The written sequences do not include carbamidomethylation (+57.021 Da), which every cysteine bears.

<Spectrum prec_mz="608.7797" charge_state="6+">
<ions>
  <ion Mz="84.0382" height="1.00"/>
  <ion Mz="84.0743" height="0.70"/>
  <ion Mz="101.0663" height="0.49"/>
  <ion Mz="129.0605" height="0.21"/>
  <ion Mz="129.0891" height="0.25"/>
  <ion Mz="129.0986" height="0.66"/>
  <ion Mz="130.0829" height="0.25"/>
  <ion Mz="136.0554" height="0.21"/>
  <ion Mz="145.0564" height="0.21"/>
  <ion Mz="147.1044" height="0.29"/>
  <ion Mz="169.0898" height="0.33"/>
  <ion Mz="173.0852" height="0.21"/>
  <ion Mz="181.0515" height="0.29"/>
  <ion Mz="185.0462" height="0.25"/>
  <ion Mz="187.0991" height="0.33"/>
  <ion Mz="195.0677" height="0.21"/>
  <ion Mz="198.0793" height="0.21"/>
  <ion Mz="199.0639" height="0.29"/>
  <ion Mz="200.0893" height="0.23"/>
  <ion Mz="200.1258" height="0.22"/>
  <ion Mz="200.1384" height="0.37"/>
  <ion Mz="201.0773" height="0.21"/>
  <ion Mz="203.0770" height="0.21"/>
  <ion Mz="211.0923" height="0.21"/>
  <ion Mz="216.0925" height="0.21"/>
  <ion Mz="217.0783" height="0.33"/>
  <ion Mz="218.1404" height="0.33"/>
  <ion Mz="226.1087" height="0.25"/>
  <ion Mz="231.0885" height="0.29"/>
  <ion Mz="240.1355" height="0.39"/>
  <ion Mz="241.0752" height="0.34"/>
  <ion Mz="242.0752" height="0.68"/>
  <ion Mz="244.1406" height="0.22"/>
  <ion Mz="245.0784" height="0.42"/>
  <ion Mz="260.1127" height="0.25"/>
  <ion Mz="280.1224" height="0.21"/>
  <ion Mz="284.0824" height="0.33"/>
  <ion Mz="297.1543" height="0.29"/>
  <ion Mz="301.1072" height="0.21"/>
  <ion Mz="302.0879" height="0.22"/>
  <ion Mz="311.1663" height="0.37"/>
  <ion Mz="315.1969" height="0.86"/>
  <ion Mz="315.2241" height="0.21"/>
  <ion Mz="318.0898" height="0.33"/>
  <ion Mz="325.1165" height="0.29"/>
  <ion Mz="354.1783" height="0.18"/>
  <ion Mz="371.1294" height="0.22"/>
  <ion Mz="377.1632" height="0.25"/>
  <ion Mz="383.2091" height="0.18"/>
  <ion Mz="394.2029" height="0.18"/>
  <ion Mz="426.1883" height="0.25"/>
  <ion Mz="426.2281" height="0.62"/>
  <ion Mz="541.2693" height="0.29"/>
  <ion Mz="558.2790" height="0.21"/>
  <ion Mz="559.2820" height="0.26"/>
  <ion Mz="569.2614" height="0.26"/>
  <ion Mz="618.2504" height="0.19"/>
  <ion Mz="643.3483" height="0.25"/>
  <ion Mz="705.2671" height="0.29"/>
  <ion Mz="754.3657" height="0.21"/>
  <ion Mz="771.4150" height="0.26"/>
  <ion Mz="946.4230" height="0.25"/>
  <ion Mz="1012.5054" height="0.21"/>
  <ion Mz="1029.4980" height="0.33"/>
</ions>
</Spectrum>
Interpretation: GSDESDDAKTEAQVQSTAEAGQDVAKEEQAQEPAK 60%
Observed mass: 3646.635 Da
Annotated peaks:
* 315.1969 = y3
* 643.3483 = y6
* 1029.4980 = y9
* 200.1384 = y2-H2O
* 101.0663 = y2-NH3^2
* 426.2281 = y4-H2O
* 754.3657 = y7-NH3
* 242.0752 = b3-H2O

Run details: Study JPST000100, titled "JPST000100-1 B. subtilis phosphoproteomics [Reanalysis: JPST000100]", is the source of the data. Organism of origin: Bacillus subtilis. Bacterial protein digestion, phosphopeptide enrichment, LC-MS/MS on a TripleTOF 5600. Experimental condition: extract: phosphopeptide enrichment. Proteins were digested with trypsin. Instrument | TripleTOF 5600.